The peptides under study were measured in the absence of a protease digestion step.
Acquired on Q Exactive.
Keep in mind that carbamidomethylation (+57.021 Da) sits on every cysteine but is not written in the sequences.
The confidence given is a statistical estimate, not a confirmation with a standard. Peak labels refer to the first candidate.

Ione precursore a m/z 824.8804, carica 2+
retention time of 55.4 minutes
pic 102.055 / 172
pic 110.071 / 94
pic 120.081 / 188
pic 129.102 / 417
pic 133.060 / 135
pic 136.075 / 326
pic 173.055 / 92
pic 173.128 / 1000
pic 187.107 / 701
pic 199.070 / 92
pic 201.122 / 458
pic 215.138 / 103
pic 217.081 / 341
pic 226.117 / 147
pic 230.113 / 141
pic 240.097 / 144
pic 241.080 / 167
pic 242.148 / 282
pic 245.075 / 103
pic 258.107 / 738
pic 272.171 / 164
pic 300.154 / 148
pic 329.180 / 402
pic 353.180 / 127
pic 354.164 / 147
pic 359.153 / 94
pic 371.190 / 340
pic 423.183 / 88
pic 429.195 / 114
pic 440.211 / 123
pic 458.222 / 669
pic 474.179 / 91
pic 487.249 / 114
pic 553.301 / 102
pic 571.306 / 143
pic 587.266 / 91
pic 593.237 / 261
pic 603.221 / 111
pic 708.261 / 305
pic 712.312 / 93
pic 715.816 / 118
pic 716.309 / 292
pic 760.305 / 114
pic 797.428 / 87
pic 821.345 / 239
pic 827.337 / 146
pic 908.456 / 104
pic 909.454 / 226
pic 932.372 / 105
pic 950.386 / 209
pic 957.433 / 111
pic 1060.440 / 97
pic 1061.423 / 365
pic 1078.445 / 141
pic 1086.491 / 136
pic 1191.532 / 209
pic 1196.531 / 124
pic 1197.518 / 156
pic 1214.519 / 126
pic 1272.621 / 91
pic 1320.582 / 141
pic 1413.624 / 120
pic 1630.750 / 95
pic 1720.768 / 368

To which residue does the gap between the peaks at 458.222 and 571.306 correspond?
Observed 113.084, residue mass 113.084, matched to leucine or isoleucine (L/I).

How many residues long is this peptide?
Length: 14 residues.

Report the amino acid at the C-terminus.
Serine, symbol S.

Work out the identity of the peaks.
E immonium = 102.055, a2 = 173.128, b2 = 201.122, y2-H2O = 217.081, QE-CO internal = 230.113, QE-H2O internal = 240.097, IQ internal = 242.148, DE internal = 245.075, QE internal = 258.107, b3 = 329.180, IQE-H2O internal = 353.180, DKD internal = 359.153, IQE internal = 371.190, b4-H2O = 440.211, b4 = 458.222, DKDD internal = 474.179, b5-H2O = 553.301, b5 = 571.306, y10-H2O^2 = 587.266, y5 = 593.237, y6 = 708.261, y12-H2O^2 = 715.816, y12-NH3^2 = 716.309, y7 = 821.345, y8-H2O = 932.372, y8 = 950.386, y9-H2O = 1060.440, y9-NH3 = 1061.423, y9 = 1078.445, y10 = 1191.532, y11 = 1320.582

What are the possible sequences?
SIQEIQELDKDDES
Est. probability: 0.99

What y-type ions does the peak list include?
y5, y6, y7, y8, y9, y10 and y11.

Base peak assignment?
m/z 173.128 is labelled a2, which refers to the first 2 residues (SI), charge 1+, minus CO.